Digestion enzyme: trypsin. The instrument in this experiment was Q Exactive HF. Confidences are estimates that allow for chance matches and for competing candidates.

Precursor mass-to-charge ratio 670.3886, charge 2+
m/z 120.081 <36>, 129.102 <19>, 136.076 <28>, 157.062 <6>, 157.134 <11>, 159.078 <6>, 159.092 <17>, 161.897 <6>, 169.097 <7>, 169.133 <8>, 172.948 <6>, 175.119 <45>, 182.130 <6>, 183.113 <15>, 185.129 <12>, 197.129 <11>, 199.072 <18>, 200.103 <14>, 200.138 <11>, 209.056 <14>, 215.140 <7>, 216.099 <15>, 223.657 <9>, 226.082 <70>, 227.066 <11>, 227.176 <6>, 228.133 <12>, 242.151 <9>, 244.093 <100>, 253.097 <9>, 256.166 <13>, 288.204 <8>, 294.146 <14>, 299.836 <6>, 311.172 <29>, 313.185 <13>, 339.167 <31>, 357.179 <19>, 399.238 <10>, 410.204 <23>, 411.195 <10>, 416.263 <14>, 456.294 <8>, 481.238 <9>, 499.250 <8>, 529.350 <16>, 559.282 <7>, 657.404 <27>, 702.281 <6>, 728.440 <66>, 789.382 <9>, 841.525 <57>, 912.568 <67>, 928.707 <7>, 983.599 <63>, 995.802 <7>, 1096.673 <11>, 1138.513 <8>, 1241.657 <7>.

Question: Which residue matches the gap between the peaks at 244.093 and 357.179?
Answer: They sit 113.086 apart, and that matches leucine or isoleucine (L/I) (residue mass 113.084).

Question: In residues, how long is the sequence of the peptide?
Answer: It contains 12 residues.

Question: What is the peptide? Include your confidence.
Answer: {"ENIAAIAQIQLR": 0.99}

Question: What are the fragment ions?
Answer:
- internal IA-CO, 157.134
- y1, 175.119
- internal IA, 185.129
- internal AQ, 200.103
- internal NI-CO, 200.138
- a2, 216.099
- b2-H2O, 226.082
- b2-NH3, 227.066
- internal NI, 228.133
- internal QI, 242.151
- b2, 244.093
- internal IAA, 256.166
- y2, 288.204
- internal IAQ, 313.185
- b3-H2O, 339.167
- b3, 357.179
- y3-NH3, 399.238
- b4-H2O, 410.204
- y3, 416.263
- b5-H2O, 481.238
- b5, 499.250
- y4, 529.350
- y5, 657.404
- y6, 728.440
- y7, 841.525
- y8, 912.568
- y9, 983.599
- y10, 1096.673